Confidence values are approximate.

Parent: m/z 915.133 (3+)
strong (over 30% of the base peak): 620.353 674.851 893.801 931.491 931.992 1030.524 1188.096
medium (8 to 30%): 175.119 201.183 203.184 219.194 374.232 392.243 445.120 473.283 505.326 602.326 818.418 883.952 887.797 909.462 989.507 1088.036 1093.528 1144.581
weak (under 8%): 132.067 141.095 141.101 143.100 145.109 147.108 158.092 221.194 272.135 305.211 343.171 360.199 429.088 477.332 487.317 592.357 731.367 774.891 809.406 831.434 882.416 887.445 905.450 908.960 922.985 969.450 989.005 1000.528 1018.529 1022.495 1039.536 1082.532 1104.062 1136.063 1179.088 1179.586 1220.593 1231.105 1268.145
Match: (itraq8)-SLDM(ox)DSIIAEVRAQYEEIANR [firm, 99%]
PTMs: an iTRAQ 8-plex tag on the N-terminus and oxidation on M4 | Calculated mass: 2742.3801 Da | Share of listed intensity explained: 64% | Bond coverage: 16 of 20 | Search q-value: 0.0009 | Measured neutral mass: 2742.377 Da | Stretches of unproven order: A9-E10, V11-R12, Q14-Y15, A19-N20
Annotation:
- y1-NH3, 158.09
- y1, 175.12
- y2-NH3, 272.14
- cleaved tag, 305.21
- y3-NH3, 343.17
- y3, 360.20
- b1, 392.24
- y4, 473.28
- a2, 477.33
- b2-H2O, 487.32
- b2, 505.33
- a3, 592.36
- y5, 602.33
- b3, 620.35
- y11++, 674.85
- y6, 731.37
- y13++, 774.89
- b5-CH4SO, 818.42
- y14++, 831.43
- b5, 882.42
- p-CH4SO+++, 893.80
- b6-CH4SO, 905.45
- p-NH3+++, 909.46
- y16-NH3++, 922.99
- y16++, 931.49
- y16++ 13C, 931.99
- b6, 969.45
- y17++, 989.01
- y17++ 13C, 989.51
- b7-CH4SO, 1018.53
- y8, 1022.50
- b7, 1082.53
- y9, 1093.53
- b17++, 1136.06

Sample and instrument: Sample source (organism): Rattus rattus. Sample details: material: INS-1E insulinoma cells; strain: INS-1E. Enzyme used for proteolysis: trypsin. The instrument was LTQ Orbitrap Velos, and the fragmentation method was HCD.